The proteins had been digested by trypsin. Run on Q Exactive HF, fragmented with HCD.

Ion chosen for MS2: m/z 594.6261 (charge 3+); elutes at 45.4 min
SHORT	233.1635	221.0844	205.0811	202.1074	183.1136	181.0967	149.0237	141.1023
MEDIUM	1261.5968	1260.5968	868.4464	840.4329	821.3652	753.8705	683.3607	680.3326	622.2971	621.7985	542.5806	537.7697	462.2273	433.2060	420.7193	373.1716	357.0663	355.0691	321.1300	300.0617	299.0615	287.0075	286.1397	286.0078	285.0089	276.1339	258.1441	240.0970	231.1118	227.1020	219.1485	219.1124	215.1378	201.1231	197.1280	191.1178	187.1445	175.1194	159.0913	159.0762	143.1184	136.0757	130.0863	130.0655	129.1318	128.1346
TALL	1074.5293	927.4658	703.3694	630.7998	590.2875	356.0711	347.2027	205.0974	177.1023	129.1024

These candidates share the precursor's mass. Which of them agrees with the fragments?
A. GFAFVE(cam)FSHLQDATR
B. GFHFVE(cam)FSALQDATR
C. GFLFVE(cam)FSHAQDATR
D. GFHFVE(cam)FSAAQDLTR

A fits best. Series b and y, matched ions: 16 for A, 6 for B, 5 for C and 3 for D.

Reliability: 0.90
Peak labels:
ion	m/z
y1	175.12
a2	177.10
internal FA-CO	191.12
b2	205.10
internal FA	219.11
internal VE(cam)-CO	258.14
b3	276.13
internal VE(cam)	286.14
y3	347.20
y7²⁺	420.72
internal FVE(cam)	433.21
y4	462.23
y9²⁺	537.77
y5	590.29
y10-H2O²⁺	621.80
y10-H2O²⁺ iso1	622.30
y10²⁺	630.80
y11²⁺	680.33
y6	703.37
y12²⁺	753.87
y7	840.43
y8	927.47
y9	1074.53
y10	1260.60
y10 iso1	1261.60